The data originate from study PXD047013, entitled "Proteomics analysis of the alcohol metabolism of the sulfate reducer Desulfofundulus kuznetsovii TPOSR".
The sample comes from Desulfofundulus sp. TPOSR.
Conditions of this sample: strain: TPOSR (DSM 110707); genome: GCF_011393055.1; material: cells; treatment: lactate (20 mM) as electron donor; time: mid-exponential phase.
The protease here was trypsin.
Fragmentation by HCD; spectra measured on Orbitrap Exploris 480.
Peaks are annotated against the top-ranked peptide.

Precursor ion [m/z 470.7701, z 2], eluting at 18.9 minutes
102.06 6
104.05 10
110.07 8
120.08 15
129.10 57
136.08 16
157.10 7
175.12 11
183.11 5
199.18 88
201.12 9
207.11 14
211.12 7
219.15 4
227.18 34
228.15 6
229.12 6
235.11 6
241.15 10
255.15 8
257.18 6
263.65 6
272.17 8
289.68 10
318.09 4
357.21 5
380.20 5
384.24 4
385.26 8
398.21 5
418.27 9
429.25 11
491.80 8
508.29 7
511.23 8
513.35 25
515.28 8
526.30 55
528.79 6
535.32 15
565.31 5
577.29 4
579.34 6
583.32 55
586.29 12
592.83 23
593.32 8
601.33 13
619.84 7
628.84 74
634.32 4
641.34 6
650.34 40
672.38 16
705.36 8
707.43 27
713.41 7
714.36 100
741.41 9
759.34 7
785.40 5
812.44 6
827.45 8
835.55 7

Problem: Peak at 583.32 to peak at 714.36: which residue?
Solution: Taking the difference yields 131.04, in agreement with methionine (M), residue mass 131.04.

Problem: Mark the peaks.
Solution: 429.25 -> y5 | 526.30 -> y6 | 263.65 -> y6^2 | 583.32 -> y7 | 714.36 -> y8 | 827.45 -> y9 | 227.18 -> b2 | 129.10 -> y1-18 | 199.18 -> a2 | 380.20 -> int. PPGAG | 104.05 -> imm(M)

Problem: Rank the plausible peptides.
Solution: LIMGPPGAGK, probability 0.99